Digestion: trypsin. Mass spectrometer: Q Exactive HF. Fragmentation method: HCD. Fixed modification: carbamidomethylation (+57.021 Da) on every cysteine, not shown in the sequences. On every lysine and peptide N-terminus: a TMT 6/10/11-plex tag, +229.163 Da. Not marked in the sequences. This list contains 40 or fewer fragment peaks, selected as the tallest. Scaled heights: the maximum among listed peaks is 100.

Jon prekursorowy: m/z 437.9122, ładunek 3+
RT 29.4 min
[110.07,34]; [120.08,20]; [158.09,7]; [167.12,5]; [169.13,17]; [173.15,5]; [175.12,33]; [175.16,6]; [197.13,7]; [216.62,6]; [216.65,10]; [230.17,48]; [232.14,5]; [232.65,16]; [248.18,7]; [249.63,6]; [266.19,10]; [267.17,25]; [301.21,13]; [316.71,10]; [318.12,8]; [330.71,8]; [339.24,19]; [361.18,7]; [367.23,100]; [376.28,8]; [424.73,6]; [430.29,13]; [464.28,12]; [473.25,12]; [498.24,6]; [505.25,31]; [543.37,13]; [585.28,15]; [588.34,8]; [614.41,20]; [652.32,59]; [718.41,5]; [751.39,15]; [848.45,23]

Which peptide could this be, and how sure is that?
HPPVFGLCR
Estimated confidence: 0.99

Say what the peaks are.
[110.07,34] imm(H); [120.08,20] imm(F); [158.09,7] y(1)-NH3; [167.12,5] ?; [169.13,17] PV-CO internal; [173.15,5] ?; [175.12,33] y(1); [175.16,6] ?; [197.13,7] PV internal; [216.62,6] ?; [216.65,10] ?; [230.17,48] tag ion; [232.14,5] ?; [232.65,16] b(2)^2; [248.18,7] ?; [249.63,6] ?; [266.19,10] ?; [267.17,25] ?; [301.21,13] ?; [316.71,10] ?; [318.12,8] y(2)-NH3; [330.71,8] b(4)^2; [339.24,19] a(1); [361.18,7] ?; [367.23,100] b(1); [376.28,8] ?; [424.73,6] y(7)^2; [430.29,13] ?; [464.28,12] b(2); [473.25,12] y(8)^2; [498.24,6] ?; [505.25,31] y(4); [543.37,13] ?; [585.28,15] ?; [588.34,8] ?; [614.41,20] ?; [652.32,59] y(5); [718.41,5] ?; [751.39,15] y(6); [848.45,23] y(7)
Looks chimeric with: SILALSHEGR, 3+, precursor 437.92. Ions: y(2) 232.14, y(3) 361.18, b(2) 430.29, y(4) 498.24, b(3) 543.37, y(5) 585.28, b(4) 614.41